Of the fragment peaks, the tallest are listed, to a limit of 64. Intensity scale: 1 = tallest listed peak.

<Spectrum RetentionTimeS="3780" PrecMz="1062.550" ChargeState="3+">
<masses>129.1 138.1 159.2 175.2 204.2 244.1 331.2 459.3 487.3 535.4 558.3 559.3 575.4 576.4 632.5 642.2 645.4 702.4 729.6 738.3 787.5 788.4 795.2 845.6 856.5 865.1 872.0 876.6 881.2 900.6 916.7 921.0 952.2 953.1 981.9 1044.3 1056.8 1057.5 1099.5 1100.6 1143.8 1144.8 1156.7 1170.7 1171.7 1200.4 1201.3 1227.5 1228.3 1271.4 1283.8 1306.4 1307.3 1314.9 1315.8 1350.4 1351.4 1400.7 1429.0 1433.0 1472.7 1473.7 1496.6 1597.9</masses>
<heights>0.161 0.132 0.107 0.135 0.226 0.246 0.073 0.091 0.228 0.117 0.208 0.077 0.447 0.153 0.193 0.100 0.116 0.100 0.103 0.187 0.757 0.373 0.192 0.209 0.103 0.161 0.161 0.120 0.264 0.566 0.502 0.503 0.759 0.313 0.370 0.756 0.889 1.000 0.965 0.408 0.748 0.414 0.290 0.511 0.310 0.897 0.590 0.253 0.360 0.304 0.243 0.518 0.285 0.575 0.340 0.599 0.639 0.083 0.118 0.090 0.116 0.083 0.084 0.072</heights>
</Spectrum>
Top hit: KDSGVASTEDSSSSHITAAALAAKIPDSIISR - 99%
Elemental formula: C133H225N39O51; Calculated monoisotopic mass: 3184.6212 Da; Bonds covered: 17 of 31; Neutral mass: 3184.628 Da; Order not shown by the fragments: K1-D2, G4-V5, T8-H15, A23-K24, P26-D27, S28-S31
Identified fragments: 175.2 = y_1; 331.2 = b_3; 459.3 = a_5; 487.3 = b_5; 558.3 = b_6; 559.3 = b_6 13C; 575.4 = y_5; 576.4 = y_5 13C; 645.4 = b_7; 738.3 = b_15²⁺; 787.5 = y_7; 788.4 = y_7 13C; 795.2 = b_16²⁺; 845.6 = b_17²⁺; 856.5 = y_17²⁺; 872.0 = b_18-H2O²⁺; 881.2 = b_18²⁺; 900.6 = y_8; 916.7 = b_19²⁺; 952.2 = b_20²⁺; 981.9 = y_30³⁺; 1044.3 = b_22²⁺; 1056.8 = p-H2O³⁺; 1099.5 = y_10; 1100.6 = y_10 13C; 1143.8 = b_24²⁺; 1170.7 = y_11; 1171.7 = y_11 13C; 1200.4 = b_25²⁺; 1271.4 = y_25²⁺; 1283.8 = y_12; 1306.4 = b_27²⁺; 1314.9 = y_26²⁺; 1350.4 = y_27²⁺; 1597.9 = y_16

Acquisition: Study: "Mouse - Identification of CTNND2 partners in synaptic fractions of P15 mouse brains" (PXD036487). The analysed material came from Mus musculus. The sample: strain: Swiss; material: brain synaptic membrane fraction; time: postnatal day 15. The peptides come from proteins digested with trypsin. Spectra from Orbitrap Fusion, fragmentation method HCD. Fragment masses are of low resolution, good to about 0.5 m/z.